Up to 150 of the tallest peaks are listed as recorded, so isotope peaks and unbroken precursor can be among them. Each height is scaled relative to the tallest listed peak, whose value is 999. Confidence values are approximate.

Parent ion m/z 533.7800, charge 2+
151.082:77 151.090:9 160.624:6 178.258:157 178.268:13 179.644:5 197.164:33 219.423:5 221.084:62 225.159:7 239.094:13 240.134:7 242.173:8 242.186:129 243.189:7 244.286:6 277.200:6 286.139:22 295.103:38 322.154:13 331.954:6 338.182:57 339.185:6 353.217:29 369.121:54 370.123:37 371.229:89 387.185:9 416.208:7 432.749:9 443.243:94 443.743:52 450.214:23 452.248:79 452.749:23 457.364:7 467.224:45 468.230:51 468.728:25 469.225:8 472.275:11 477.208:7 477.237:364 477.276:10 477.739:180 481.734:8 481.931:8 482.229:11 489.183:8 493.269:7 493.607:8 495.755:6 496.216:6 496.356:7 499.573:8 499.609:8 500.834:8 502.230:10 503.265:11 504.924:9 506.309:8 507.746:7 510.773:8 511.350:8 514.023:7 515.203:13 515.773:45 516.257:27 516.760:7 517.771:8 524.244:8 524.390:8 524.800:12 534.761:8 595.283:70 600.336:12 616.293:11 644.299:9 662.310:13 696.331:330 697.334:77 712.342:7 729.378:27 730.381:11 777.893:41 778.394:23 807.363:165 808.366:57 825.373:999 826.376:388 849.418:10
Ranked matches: {"IKETQERY": "firm, 99%"}
Calculated mass: 1065.5455 Da
Bond coverage: 7 of 7
Protein's organism: Homo sapiens
Annotated peaks: 225.159 is b2-NH3, 242.186 is b2, 243.189 is b2 M+1, 338.182 is y2, 339.185 is y2 M+1, 353.217 is b3-H2O, 371.229 is b3, 443.243 is b7++, 443.743 is b7++ M+1, 467.224 is y3, 468.230 is y7-H2O++, 468.728 is y7-H2O++ M+1, 469.225 is y7-H2O++ M+2, 472.275 is b4, 477.237 is y7++, 477.739 is y7++ M+1, 595.283 is y4, 600.336 is b5, 696.331 is y5, 697.334 is y5 M+1, 729.378 is b6, 730.381 is b6 M+1, 807.363 is y6-H2O, 808.366 is y6-H2O M+1, 825.373 is y6, 826.376 is y6 M+1

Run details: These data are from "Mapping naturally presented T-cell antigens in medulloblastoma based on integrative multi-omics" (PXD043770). The sample comes from Homo sapiens. Immunopeptidomics atlas of medulloblastoma: HLA class I and class II peptides were immunoprecipitated from tumors of patients and sequenced by LC-MS/MS to find tumor-associated antigens, compared against a benign immunopeptidome database and integrated with transcriptomic and epigenetic data. Each tumor gives HLA class I and, for some, class II eluates, often with repeated injections. Experimental condition: material: brain tumor tissue; clinical group: medulloblastoma; extract: HLA class I immunoprecipitation (W6/32). The peptides under study were measured in the absence of a protease digestion step. Spectra from Orbitrap Fusion Lumos, fragmentation method CID.